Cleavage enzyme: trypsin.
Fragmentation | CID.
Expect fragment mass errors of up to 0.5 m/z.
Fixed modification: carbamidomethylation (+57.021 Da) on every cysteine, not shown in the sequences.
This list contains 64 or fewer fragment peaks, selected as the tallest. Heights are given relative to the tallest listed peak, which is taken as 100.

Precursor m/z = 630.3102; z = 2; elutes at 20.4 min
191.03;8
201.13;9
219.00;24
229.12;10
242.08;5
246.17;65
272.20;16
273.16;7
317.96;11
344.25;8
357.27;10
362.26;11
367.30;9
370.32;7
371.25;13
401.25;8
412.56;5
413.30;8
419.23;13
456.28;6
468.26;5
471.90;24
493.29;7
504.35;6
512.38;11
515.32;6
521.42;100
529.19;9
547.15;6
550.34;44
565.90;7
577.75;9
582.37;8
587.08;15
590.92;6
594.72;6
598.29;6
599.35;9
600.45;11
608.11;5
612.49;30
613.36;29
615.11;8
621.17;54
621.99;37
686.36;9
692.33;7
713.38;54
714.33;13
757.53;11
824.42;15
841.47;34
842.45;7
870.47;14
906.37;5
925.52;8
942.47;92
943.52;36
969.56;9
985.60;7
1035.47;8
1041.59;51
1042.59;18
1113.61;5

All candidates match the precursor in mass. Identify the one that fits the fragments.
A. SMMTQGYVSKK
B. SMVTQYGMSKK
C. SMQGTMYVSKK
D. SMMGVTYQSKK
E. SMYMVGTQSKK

SMVTQYGMSKK, choice B.

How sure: 99%
Peaks accounted for:
y3	362.26
y4	493.29
y5	550.34
y6	713.38
y6 2+	357.27
y7	841.47
y8	942.47
y8 2+	471.90
y9	1041.59
y9 2+	521.42
y10 2+	587.08
b2	219.00
b4	419.23
b5	547.15
b9	985.60
b10	1113.61
y3-H2O	344.25
y7-NH3	824.42
y8-NH3	925.52
b2-H2O	201.13
b4-H2O	401.25
b5-H2O	529.19
b6-H2O	692.33
a2	191.03
parent-H2O 2+	621.17
y6 iso1	714.33
y7 iso1	842.45
y8 iso1	943.52
y9 iso1	1042.59